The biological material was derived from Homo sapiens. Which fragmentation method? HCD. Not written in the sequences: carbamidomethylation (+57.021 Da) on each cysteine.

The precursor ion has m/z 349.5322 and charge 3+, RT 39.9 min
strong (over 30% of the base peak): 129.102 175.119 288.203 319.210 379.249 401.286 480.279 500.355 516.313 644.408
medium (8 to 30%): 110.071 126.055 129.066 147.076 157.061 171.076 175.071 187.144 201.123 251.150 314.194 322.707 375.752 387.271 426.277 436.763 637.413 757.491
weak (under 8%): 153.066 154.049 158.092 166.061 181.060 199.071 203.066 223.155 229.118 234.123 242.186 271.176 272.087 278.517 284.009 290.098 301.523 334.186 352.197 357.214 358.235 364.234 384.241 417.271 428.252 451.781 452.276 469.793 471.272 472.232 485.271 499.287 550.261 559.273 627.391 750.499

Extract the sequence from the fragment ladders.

Precursor (3+) at m/z 349.5322: neutral mass 1045.575 Da.

y ions, from the C-terminus, starting at water plus a proton (19.018):
y1 175.119: +156.101 = R
y2 288.203: +113.084 = L/I
y3 401.286: +113.083 = L/I
y4 516.313: +115.027 = D
y5 644.408: +128.095 = K
y6 757.491: +113.083 = L/I
The gap from the last y ion to the whole peptide (MH+) is 289.09, which corresponds to a gap consistent with C(+57.02) + E

b series from the N-terminal end, starting value H+ (1.007):
b2 175.071: +174.064 = maybe S + S
b3 290.098: +115.027 = D

These steps get as far as [174.064]DLKDLLR, leaving the gaps open. L stands for leucine or isoleucine, which have the same mass.

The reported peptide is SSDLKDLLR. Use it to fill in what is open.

Gap 174.064 -> SS (174.064)
Total: 1045.577 Da calculated, 1045.575 Da from the precursor.

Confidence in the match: 99%
Interpreted peaks:
y4: 516.313
y5: 644.408
y6^2: 379.249
y8^2: 480.279
y2: 288.203
y3: 401.286
y1: 175.119
internal DL-CO: 201.123
a2: 147.076
y5^2: 322.707
y7^2: 436.763
b2: 175.071
y5-NH3^2: 314.194
b2-H2O: 157.061
y6: 757.491
b3-H2O: 272.087
y2-NH3: 271.176
internal SD: 203.066
internal LK: 242.186
b3: 290.098
y8-H2O^2: 471.272
internal DL: 229.118
y1-NH3: 158.092
y7-NH3^2: 428.252
internal DLK: 357.214
y4-NH3: 499.287